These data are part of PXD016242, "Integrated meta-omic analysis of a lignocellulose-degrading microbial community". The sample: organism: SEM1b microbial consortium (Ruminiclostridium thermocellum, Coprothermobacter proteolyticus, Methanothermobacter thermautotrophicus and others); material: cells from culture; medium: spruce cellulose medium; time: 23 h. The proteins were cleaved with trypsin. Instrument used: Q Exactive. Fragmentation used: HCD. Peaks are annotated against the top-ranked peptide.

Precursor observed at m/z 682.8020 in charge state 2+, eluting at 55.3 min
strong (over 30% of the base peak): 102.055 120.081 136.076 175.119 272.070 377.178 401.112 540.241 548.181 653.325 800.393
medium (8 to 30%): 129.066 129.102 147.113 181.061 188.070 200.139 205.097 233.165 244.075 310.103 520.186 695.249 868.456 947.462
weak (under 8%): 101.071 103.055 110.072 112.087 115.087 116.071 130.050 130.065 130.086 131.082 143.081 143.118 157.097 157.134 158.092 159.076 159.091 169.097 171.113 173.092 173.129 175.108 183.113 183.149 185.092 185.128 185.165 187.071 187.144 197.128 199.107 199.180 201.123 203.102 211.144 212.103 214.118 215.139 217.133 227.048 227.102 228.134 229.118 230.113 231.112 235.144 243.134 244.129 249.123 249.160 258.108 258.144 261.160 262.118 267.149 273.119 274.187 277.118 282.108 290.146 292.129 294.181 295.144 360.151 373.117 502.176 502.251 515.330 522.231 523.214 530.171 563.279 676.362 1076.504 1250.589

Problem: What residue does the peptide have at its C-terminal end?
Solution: The residue is arginine (R).

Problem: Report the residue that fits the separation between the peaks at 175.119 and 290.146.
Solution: Gap: 115.027 | Match: aspartate (D) | Residue mass: 115.027

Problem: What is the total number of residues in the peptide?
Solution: It contains 10 residues.

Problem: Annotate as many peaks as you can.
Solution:
101.071  a1
102.055  immonium E
112.087  immonium R-17
120.081  immonium F
136.076  immonium Y
158.092  y1-17
175.119  y1
233.165  internal FL-28
249.123  internal EF-28
261.160  internal FL
267.149  internal FF-28
272.070  b2-17
273.119  y2-17
277.118  internal EF
290.146  y2
295.144  internal FF
360.151  y3-17
377.178  y3
401.112  b3-17
522.231  y4-18
523.214  y4-17
540.241  y4
548.181  b4-17
653.325  y5
695.249  b5-17
800.393  y6
947.462  y7
1076.504  y8

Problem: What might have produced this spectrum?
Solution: QC(+57.02)EFFLYSDR
How sure: 0.99

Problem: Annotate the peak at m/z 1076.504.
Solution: Ion y8 is the peak at m/z 1076.504: the last 8 residues (EFFLYSDR), charge 1+.

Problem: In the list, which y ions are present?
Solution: y1, y2, y3, y4, y5, y6, y7 and y8.

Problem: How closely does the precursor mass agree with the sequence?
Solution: Computed m/z 682.8006, giving +2.0 ppm error.

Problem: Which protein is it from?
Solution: Pyruvate carboxyltransferase (Cthe_3157, A3DK73, Acetivibrio thermocellus), residues 97 to 106.